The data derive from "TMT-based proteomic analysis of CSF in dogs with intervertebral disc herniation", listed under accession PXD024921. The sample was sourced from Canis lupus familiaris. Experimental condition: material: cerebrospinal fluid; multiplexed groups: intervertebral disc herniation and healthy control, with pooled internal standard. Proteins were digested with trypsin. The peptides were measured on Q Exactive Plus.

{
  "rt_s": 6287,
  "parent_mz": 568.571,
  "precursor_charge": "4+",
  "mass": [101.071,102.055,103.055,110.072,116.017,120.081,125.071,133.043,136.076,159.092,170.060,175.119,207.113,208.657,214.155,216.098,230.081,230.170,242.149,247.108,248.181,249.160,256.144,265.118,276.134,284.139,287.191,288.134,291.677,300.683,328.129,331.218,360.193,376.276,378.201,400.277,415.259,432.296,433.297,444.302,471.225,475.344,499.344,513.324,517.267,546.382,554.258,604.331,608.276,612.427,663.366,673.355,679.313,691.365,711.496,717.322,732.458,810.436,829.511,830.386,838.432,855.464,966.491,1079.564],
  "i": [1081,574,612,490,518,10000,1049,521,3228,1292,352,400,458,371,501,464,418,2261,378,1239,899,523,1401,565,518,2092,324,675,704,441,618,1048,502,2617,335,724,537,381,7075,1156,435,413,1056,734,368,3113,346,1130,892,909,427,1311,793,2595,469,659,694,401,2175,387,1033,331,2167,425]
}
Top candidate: [+229.1629]-TLC[+57.0215]SFQIYTVPWLGK[+229.1629]
Confidence in the match: very high, 99%
Modified residues: a TMT 6/10/11-plex tag on the N-terminus, carbamidomethylation on C3 and a TMT 6/10/11-plex tag on K15
Calculated monoisotopic mass: 2270.2539 Da
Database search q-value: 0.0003
Taxon: Canis lupus
Measured neutral mass: 2270.255 Da
Stretches of unproven order: Y8-V10
Interpreted peaks: 101.071 (immonium Q); 120.081 (immonium F); 133.043 (immonium C(cam)); 136.076 (immonium Y); 159.092 (immonium W); 214.155 (int. QI-CO); 230.170 (whole tag); 242.149 (int. QI); 247.108 (int. YT-H2O); 256.144 (int. PW-CO); 265.118 (int. YT); 276.134 (int. FQ); 284.139 (int. PW); 331.218 (b(1)); 360.193 (int. IYT-H2O); 376.276 (y(1)); 378.201 (int. IYT); 415.259 (y(5)++); 433.297 (y(2)); 444.302 (b(2)); 546.382 (y(3)); 604.331 (b(3)); 663.366 (a(4)); 673.355 (b(4)-H2O); 691.365 (b(4)); 732.458 (y(4)); 810.436 (a(5)); 829.511 (y(5)); 838.432 (b(5)); 966.491 (b(6)); 1079.564 (b(7))